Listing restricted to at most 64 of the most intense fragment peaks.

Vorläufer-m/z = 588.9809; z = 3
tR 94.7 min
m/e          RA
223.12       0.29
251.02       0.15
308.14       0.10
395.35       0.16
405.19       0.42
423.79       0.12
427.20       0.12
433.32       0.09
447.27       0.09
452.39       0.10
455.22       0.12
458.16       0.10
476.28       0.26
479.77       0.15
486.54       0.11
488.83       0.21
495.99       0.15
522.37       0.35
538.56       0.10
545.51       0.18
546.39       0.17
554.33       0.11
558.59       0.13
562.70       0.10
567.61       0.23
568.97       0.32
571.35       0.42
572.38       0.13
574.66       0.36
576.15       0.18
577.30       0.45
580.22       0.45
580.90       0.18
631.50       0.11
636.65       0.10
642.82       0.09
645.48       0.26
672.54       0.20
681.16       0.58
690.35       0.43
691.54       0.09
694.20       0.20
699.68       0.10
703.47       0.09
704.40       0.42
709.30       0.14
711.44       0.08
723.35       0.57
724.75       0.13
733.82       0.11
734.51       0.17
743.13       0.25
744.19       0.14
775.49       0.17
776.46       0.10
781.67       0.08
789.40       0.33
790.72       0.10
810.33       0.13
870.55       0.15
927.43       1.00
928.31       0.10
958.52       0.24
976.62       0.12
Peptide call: [+57.0215]-KIPFFVGGSADLAGSNK
Certainty: 0.80
Could also be: none
Observed mass: 1763.921 Da
Labelled peaks: 395.35 (b6²⁺), 405.19 (y4), 423.79 (b7²⁺), 452.39 (b8²⁺), 476.28 (y5), 488.83 (y11²⁺), 495.99 (b9²⁺), 522.37 (b10-H2O²⁺), 538.56 (y12²⁺), 645.48 (b12²⁺), 681.16 (b13²⁺), 690.35 (b5), 691.54 (b5+i), 704.40 (y7), 709.30 (b14²⁺), 733.82 (y15²⁺), 775.49 (y8), 776.46 (y8+i), 789.40 (b6), 790.72 (y16²⁺), 976.62 (y11)

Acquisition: The sample is from Bacillus subtilis subsp. subtilis str. 168. Conditions of this sample: strain: 168 trp+; material: cells; extract: Lys-C digest; method: LTQ Orbitrap Elite, CID. Spectra were acquired by CID fragmentation. Low-resolution MS/MS; allow 0.5 m/z on fragment masses.